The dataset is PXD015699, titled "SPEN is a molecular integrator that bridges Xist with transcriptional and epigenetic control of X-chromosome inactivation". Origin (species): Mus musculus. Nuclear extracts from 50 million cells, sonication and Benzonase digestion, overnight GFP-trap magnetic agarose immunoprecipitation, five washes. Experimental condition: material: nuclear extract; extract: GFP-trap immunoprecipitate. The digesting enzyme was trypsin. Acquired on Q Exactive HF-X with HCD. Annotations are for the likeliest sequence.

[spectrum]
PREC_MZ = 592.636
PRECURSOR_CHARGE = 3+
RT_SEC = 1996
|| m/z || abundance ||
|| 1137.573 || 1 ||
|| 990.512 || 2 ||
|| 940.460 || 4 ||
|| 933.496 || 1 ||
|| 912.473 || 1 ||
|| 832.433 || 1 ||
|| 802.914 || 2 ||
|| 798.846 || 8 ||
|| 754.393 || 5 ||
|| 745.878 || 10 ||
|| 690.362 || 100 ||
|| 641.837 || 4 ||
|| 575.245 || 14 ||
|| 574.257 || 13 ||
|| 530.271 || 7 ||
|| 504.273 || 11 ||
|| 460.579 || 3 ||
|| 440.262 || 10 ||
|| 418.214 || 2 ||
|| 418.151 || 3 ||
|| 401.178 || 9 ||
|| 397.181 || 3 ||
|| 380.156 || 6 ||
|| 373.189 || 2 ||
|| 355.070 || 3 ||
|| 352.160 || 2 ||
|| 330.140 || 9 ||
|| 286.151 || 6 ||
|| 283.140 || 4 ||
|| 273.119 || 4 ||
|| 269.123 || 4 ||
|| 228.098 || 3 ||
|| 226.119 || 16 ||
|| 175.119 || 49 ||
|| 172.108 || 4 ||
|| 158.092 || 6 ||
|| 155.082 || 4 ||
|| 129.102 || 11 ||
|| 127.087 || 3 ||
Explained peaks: {"175.119": "y1", "172.108": "y3++", "440.262": "y4", "504.273": "y9++", "641.837": "y11++", "690.362": "y12++", "754.393": "y13++", "802.914": "y14++", "269.123": "b4", "397.181": "b5", "158.092": "y1-NH3", "990.512": "y9-NH3", "1137.573": "y10-NH3", "745.878": "y13-NH3++", "380.156": "b5-NH3", "127.087": "internal GP-CO", "155.082": "internal GP", "226.119": "internal PQ", "283.140": "internal GPQ", "286.151": "internal RE", "373.189": "internal PQF"}
Sequence: GGGPQPQFPGQREPAPR
Conf.: 0.99
Calculated monoisotopic mass: 1774.8863 Da
Matched intensity: 72%
Source protein: Death-inducer obliterator 1 (Dido1, Q8C9B9)
Protein positions: 1755-1771